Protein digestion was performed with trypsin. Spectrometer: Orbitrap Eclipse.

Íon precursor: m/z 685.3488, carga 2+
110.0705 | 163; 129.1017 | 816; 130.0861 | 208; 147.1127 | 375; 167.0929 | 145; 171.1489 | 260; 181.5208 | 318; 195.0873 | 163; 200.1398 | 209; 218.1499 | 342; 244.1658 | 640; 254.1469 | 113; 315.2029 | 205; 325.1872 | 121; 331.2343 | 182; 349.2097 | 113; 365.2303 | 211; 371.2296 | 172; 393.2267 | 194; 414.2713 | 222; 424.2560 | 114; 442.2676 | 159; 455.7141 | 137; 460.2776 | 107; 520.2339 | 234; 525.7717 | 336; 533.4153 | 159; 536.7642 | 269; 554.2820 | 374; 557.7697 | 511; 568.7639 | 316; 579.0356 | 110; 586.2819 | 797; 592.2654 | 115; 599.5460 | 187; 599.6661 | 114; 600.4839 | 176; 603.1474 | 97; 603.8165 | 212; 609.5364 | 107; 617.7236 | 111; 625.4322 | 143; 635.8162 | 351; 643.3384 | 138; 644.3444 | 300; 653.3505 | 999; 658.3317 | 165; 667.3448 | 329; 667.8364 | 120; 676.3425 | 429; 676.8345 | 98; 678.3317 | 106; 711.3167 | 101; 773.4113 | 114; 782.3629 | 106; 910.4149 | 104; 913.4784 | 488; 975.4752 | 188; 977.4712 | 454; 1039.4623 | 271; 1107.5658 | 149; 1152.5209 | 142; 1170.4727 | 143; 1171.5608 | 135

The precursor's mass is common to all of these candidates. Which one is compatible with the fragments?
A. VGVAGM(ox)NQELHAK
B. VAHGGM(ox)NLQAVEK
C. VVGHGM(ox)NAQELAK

VVGHGM(ox)NAQELAK, candidate C.

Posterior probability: 99%
Peak labels: imm(H) = 110.07; y1-H2O = 129.10; y1-NH3 = 130.09; y1 = 147.11; a2 = 171.15; y2-H2O = 200.14; y2 = 218.15; y3 = 331.23; a4 = 365.23; b4 = 393.23; y4-H2O = 442.27; b9 2+ = 455.71; y4 = 460.28; b10 2+ = 520.23; y10-CH4SO 2+ = 525.77; y11-CH4SO 2+ = 554.28; y10 2+ = 557.77; y11 2+ = 586.28; y12-CH4SO 2+ = 603.82; y12 2+ = 635.82; precursor-CH4SO 2+ = 653.35; precursor-H2O 2+ = 676.34; precursor-NH3 2+ = 676.83; b7 = 711.32; y7 = 773.41; b8 = 782.36; b9 = 910.41; y9-CH4SO = 913.48; y9 = 977.47; b10 = 1039.46; y11 = 1171.56